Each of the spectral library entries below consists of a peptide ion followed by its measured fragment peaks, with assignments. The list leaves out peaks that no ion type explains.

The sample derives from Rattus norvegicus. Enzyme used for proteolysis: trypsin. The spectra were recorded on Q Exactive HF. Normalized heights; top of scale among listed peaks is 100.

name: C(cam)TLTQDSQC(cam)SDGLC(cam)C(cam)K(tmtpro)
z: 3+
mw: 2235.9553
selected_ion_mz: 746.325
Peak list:
216.098   4 SQ internal;
230.114   4 TQ internal;
234.091   7 a2;
244.075   12 b2-H2O;
260.088   5 SDG internal;
262.086   14 b2;
305.215   6 tag ion;
345.140   4 TQD internal;
357.159   13 b3-H2O;
363.097   5 C(cam)SD internal;
375.170   11 b3;
420.118   5 C(cam)SDG internal;
451.320   52 y1;
458.204   6 b4-H2O;
476.217   9 b4;
604.276   5 b5;
611.351   82 y2;
701.290   5 b6-H2O;
719.304   12 b6;
771.381   100 y3;
788.322   6 b7-H2O;
806.336   4 b7;
884.465   6 y4;
916.381   5 b8-H2O;
934.393   5 b8;
941.487   12 y5;
1056.513   6 y6;
1143.546   6 y7
Est. probability: 99%

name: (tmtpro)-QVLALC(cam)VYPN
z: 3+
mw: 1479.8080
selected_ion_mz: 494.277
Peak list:
136.076   44 immonium Y;
157.134   4 LA-CO internal;
185.129   3 LA internal;
213.087   18 y2-NH3;
230.114   85 y2;
232.112   11 C(cam)V-CO internal;
260.107   11 C(cam)V internal;
274.122   10 LC(cam) internal;
305.215   8 tag ion;
345.159   13 ALC(cam) internal;
373.191   8 LC(cam)V internal;
393.177   11 y3;
405.278   8 a1;
423.170   5 C(cam)VY internal;
433.273   95 b1;
444.228   4 ALC(cam)V internal;
504.347   13 a2;
532.342   100 b2;
645.426   59 b3;
716.463   72 b4;
829.547   26 b5;
961.584   3 a6;
989.578   8 b6
Est. probability: 99%

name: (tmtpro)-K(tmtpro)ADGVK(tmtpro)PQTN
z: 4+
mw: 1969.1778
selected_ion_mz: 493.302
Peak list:
234.109   11 y2;
305.215   28 tag ion;
327.166   10 PQT internal;
441.210   6 y4-H2O;
442.193   10 y4-NH3;
459.220   23 y4;
737.517   12 b1;
923.580   21 b3;
980.603   24 b4;
1051.676   20 a5;
1079.671   30 b5;
1483.978   40 a6;
1511.973   100 b6
Est. probability: 99%

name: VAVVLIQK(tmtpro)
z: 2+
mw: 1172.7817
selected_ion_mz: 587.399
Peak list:
143.118   17 a2;
171.113   63 b2;
171.149   12 VV-CO internal;
185.165   14 VL-CO internal;
199.144   13 VV internal;
213.160   26 VL internal;
270.181   100 b3;
305.215   35 tag ion;
312.228   17 VVL internal;
341.255   13 a4;
369.250   24 b4;
383.266   45 AVVL internal;
451.320   90 y1;
482.334   10 b5;
561.369   12 y2-H2O;
562.352   42 y2-NH3;
579.379   96 y2;
692.463   79 y3;
805.547   50 y4;
904.615   12 y5
Est. probability: 99%